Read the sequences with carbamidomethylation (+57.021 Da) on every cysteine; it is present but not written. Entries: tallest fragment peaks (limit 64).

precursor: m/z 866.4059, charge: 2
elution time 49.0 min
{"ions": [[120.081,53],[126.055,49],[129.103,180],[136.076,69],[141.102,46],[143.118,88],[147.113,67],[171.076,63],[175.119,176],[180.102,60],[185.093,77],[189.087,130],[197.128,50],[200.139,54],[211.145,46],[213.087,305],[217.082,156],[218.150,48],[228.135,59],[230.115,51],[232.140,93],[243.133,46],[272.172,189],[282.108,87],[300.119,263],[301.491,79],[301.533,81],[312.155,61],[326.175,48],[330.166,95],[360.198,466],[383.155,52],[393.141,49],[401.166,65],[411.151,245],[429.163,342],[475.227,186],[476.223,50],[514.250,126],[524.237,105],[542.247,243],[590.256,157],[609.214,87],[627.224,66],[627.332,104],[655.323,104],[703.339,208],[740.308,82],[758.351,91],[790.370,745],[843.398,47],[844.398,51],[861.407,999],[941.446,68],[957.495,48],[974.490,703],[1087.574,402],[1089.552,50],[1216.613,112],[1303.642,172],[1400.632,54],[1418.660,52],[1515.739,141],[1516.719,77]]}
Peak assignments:
175.119,y1
232.140,y2
360.198,y3
475.227,y4
590.256,y5
703.339,y6
790.370,y7
861.407,y8
974.490,y9
1087.574,y10
1216.613,y11
1303.642,y12
1515.739,y14
217.082,b2
429.163,b4
843.398,y8-H2O
411.151,b4-H2O
627.224,b6-H2O
740.308,b7-H2O
189.087,a2
401.166,a4
185.093,internal PD-CO
213.087,internal PD
243.133,internal EL
282.108,internal PDS-H2O
300.119,internal PDS
312.155,internal SEL-H2O
330.166,internal SEL
542.247,internal PDSEL
844.398,y8-H2O iso1
First choice: SEPDSELLASLDDQGR
Posterior probability: 0.99
Competing matches: -
Elemental formula: C70H114N20O31
Precursor mass error: +0.8 ppm
Share of listed intensity explained: 74%
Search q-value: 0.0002
Residues the ladder does not order: S1-E2, P3-D4

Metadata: Taxonomy: Streptomyces peucetius subsp. caesius. Digestion of the proteins employed trypsin. Spectra were acquired by HCD fragmentation; the instrument was Q Exactive HF.